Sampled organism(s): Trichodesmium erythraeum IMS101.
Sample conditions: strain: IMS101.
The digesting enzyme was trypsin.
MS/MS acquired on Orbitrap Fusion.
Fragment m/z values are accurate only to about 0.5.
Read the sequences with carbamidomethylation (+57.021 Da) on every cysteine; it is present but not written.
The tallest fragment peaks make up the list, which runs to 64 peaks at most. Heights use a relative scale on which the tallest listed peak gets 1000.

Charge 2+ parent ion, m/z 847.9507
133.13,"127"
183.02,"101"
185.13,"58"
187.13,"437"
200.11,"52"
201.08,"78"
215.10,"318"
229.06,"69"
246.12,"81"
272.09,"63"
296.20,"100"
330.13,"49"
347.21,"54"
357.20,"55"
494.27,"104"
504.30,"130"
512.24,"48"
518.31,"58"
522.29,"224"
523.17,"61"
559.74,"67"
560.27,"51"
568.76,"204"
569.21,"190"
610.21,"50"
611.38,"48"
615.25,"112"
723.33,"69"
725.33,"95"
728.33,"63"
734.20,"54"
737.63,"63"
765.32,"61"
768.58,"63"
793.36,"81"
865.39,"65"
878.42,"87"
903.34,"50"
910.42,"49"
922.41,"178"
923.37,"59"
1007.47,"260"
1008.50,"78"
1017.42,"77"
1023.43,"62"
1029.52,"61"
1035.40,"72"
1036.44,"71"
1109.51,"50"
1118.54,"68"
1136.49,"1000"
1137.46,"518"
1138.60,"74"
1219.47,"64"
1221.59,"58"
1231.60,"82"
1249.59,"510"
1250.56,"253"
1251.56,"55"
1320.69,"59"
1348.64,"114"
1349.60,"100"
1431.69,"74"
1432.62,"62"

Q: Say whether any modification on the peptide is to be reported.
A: The answer is no.

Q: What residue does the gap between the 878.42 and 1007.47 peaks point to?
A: Gap: 129.05 | Match: glutamate (E) | Residue mass: 129.04

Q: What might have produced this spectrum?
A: TIGIHPSTAEELVTLN
Estimated probability: 99%

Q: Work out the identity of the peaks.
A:
- 133.13: y1
- 187.13: a2
- 215.10: b2
- 229.06: y2-NH3
- 246.12: y2
- 272.09: b3
- 330.13: y3-NH3
- 347.21: y3
- 357.20: a4
- 494.27: a5
- 504.30: b5-H2O
- 522.29: b5
- 523.17: b5 isotope
- 568.76: b11++
- 725.33: b14++
- 878.42: b9
- 1007.47: b10
- 1008.50: b10 isotope
- 1118.54: b11-H2O
- 1136.49: b11
- 1137.46: b11 isotope
- 1221.59: a12
- 1231.60: b12-H2O
- 1249.59: b12
- 1250.56: b12 isotope
- 1320.69: a13
- 1348.64: b13
- 1349.60: b13 isotope
- 1431.69: b14-H2O
- 1432.62: b14-H2O isotope

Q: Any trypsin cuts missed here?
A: Zero missed sites.

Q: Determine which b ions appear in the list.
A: b2, b3, b5, b9, b10, b11, b12, b13 and b14.

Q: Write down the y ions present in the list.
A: y1, y2 and y3.